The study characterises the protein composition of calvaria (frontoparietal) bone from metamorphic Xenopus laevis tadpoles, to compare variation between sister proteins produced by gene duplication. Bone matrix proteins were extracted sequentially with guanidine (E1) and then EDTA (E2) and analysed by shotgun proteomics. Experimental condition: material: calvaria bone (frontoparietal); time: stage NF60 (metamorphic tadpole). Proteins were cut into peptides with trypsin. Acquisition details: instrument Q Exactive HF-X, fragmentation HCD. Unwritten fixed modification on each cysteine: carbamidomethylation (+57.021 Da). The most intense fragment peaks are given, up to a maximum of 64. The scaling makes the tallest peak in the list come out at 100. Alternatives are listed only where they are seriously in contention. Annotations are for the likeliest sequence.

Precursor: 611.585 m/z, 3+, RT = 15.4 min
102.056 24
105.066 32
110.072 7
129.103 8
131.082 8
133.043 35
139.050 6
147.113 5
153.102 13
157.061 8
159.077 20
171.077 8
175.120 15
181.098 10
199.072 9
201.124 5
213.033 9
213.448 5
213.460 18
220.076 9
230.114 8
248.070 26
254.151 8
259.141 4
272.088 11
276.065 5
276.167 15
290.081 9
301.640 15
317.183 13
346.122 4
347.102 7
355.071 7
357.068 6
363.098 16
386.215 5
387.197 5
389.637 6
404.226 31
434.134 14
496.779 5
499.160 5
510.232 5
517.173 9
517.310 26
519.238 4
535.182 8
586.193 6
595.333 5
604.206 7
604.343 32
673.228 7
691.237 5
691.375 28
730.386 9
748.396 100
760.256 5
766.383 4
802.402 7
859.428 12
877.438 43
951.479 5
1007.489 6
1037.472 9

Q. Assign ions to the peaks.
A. 175.12 is y1 +R | 276.17 is y2 +T | 404.23 is y3 +Q | 517.31 is y4 +I | 604.34 is y5 +S | 691.38 is y6 +S | 748.40 is y7 +G | 877.44 is y8 +E | 1037.47 is y9 +C | 519.24 is y9²⁺ | 248.07 is b2 +SC | 363.10 is b3 +D | 434.13 is b4 +A | 535.18 is b5 +T | 259.14 is y2-NH3 | 386.22 is y3-H2O | 387.20 is y3-NH3 | 730.39 is y7-H2O | 859.43 is y8-H2O | 510.23 is y9-H2O²⁺ | 517.17 is b5-H2O | 604.21 is b6-H2O | 691.24 is b7-H2O | 220.08 is a2 | 201.12 is int SI | 230.11 is int QT | 276.07 is int CD | 290.08 is int CE | 347.10 is int CDA | 102.06 is imm. E | 133.04 is imm. C(cam)

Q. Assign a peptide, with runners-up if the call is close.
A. SCDATSSSCEGSSIQTR
Estimated probability: 0.99

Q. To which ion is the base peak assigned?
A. What appears at m/z 748.396 is y7, namely the last 7 residues (GSSIQTR), charge 1+.

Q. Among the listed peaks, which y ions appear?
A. y1, y2, y3, y4, y5, y6, y7, y8 and y9.